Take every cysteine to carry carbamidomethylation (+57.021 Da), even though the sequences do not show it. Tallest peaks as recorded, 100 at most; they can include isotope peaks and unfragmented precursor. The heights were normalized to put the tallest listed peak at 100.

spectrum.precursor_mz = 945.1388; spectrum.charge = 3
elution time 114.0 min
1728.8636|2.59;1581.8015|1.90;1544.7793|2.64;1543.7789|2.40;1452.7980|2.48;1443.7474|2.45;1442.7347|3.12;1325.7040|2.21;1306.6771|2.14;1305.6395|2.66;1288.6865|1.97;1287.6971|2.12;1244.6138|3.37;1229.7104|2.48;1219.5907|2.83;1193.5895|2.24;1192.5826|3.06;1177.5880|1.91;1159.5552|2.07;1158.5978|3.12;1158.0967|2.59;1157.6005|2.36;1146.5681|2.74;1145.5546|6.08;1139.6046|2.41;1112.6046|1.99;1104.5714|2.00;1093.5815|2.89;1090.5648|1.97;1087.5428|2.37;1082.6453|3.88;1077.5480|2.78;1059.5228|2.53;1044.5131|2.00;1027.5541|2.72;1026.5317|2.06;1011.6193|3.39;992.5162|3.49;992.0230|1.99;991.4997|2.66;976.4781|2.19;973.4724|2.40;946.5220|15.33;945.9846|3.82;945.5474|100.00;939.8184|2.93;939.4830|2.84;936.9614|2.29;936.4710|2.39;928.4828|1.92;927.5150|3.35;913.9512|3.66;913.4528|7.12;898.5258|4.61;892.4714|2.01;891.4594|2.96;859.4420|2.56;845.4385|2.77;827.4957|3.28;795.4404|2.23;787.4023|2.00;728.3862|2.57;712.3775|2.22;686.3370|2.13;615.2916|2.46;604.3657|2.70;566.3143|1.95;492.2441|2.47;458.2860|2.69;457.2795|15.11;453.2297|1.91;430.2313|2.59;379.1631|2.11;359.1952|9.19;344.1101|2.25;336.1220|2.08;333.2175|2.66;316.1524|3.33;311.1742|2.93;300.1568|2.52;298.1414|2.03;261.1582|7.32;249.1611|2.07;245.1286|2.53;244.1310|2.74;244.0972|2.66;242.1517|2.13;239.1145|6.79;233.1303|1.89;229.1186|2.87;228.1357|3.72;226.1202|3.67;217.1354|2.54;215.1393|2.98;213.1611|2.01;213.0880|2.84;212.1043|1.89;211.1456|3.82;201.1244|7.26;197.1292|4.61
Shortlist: {"IADGYEMAAALALTHLDSVSEAFPVNK": "90%"}
Formula: C126H197N31O41S
Theoretical neutral mass: 2832.4004 Da
Precursor mass error: -2.1 ppm
Share of listed intensity explained: 23%
Cleavages seen: 11 of 26
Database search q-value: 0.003
Source protein: T-complex protein 1 subunit epsilon (101743807, A0A8R1WPM8)
Position in protein: 134-160
Neutral mass: 2832.395 Da
Order not shown by the fragments: I1-D3, G4-Y5, E6-M7, A9-L13, H15-L16, S18-V19, S20-F23, P24-V25, N26-K27
Peak identities:
261.1582 → y2
457.2795 → y4
891.4594 → y8
1077.5480 → y10
1192.5826 → y11
1442.7347 → y13
1543.7789 → y14
992.0230 → y19(2+)
1027.5541 → y20(2+)
1157.6005 → y22(2+)
300.1568 → b3
244.1310 → y2-17
787.4023 → y7-17
1159.5552 → b12-18
913.4528 → b18-18(2+)
298.1414 → int(LDS-18)
311.1742 → int(PVN)
316.1524 → int(LDS)
336.1220 → int(DGY)
458.2860 → y4 isotope
913.9512 → b18-18(2+) isotope
992.5162 → y19(2+) isotope
1158.0967 → y22(2+) isotope
1158.5978 → y22(2+) 2nd isotope
1193.5895 → y11 isotope
1443.7474 → y13 isotope
1544.7793 → y14 isotope

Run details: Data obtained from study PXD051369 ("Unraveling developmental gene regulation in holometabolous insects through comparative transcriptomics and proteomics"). In terms of species, the sample is from Bombyx mori. Peptides were generated by digestion with trypsin. Instrument: Orbitrap Exploris 480, HCD.